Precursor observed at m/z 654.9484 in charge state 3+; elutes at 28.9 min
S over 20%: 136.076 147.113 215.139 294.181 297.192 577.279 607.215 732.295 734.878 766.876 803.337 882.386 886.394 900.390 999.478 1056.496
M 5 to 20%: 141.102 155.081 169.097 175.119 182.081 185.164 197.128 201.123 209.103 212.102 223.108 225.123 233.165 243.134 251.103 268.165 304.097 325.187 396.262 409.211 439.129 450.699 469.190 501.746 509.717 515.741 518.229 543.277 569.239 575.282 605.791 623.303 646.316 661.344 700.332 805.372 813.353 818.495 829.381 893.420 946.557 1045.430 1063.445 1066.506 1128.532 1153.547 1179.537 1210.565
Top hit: LFDEHGNSYPAYC[Carbamidomethyl]DFK - 0.99
Modified residues: carbamidomethylation on C13; Calculated mass: 1961.8254 Da; Explained intensity: 34%; Bond coverage: 9 of 15; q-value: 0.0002; Residues whose order the peaks leave open: L1-N7
Ions assigned:
900.39,b8
136.08,immonium Y
882.39,b8-H2O
294.18,y2
803.34,y6
732.30,y5
607.22,internal PAYC[Carbamidomethyl]D
147.11,y1
450.70,b8^2
409.21,y3
233.17,a2
569.24,y4
1045.43,b9-H2O
813.35,b7
439.13,internal YC[Carbamidomethyl]D
1063.45,b9

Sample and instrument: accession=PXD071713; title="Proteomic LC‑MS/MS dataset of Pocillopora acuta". The sample originates from Pocillopora acuta. Experimental condition: material: whole larvae (pool of 10); time: stage 4 settler. Cleaved with trypsin. Precursors were fragmented using HCD; instrument: Q Exactive HF.